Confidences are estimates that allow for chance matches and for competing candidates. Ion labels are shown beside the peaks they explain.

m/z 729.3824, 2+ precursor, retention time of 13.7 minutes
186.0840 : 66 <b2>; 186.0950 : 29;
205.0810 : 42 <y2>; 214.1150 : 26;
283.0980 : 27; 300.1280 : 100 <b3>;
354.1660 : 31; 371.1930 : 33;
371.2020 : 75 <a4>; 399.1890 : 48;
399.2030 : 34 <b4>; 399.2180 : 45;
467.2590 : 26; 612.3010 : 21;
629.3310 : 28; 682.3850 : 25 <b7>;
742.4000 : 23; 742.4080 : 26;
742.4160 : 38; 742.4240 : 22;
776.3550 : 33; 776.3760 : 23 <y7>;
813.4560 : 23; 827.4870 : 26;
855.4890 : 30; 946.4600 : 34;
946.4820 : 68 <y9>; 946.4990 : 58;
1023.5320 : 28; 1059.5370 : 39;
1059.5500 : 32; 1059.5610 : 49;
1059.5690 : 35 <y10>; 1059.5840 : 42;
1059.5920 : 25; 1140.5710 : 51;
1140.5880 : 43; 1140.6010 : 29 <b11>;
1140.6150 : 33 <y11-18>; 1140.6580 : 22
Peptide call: GQNVIGLKDSQIAD
Probability correct: 99%
Mods: none
Monoisotopic mass: 1456.7522 Da
Mass error: -1.3 ppm
Share of listed intensity explained: 36%
Backbone bonds with an ion: 7 of 13
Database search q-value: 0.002
Source protein: Syntenin-1 (SDCBP, O00560)
Position in protein: 243-256
Order not shown by the fragments: G1-Q2, G6-L7, K8-Q11, A13-D14

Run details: The sample comes from Homo sapiens. Experimental condition: run type: fraction series; strain: IHW09004; material: HLA-homozygous B lymphoblastoid cells; medium: RPMI with 15% fetal bovine serum and sodium pyruvate; extract: HLA-DQ-bound peptides (SPVL3 antibody affinity eluate); fraction: RP-HPLC fraction 19. Take into account that no protease digestion was applied to these peptides. Instrument used: TripleTOF 5600.